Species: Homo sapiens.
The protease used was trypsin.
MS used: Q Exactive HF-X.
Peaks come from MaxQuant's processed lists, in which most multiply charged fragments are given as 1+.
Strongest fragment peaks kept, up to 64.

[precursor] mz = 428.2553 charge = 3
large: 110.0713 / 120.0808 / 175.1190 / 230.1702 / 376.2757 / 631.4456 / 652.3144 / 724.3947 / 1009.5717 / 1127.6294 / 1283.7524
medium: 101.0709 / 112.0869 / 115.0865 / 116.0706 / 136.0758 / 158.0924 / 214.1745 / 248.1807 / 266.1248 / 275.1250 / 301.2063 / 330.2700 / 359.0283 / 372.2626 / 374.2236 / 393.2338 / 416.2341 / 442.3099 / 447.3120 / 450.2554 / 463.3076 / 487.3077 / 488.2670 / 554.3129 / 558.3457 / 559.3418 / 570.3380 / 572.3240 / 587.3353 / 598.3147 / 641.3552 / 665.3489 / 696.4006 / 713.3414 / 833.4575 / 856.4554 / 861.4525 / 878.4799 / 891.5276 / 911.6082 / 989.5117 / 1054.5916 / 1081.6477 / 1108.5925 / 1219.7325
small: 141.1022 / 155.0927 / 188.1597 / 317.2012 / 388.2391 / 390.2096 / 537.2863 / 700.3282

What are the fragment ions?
{"y(1) +R": 175.1190, "y(3) +K(+229.16)V": 631.4456, "b(1) +(+229.16)-Y": 393.2338, "b(2) +G": 450.2554, "b(3) +S": 537.2863, "b(4) +D": 652.3144, "b(5) +K(+229.16)": 1009.5717, "y(1)-NH3": 158.0924, "immonium R-NH3": 112.0869, "immonium Y": 136.0758, "intact tag": 230.1702}

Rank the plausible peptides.
1) (+229.16)-YGSDK(+229.16)VR [high]

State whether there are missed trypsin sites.
1, namely after K5.

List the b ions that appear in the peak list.
b1, b2, b3, b4 and b5.

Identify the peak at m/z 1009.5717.
Ion: b(5). m/z: 1009.5717. Corresponds to the first 5 residues (YGSDK), charge 1+.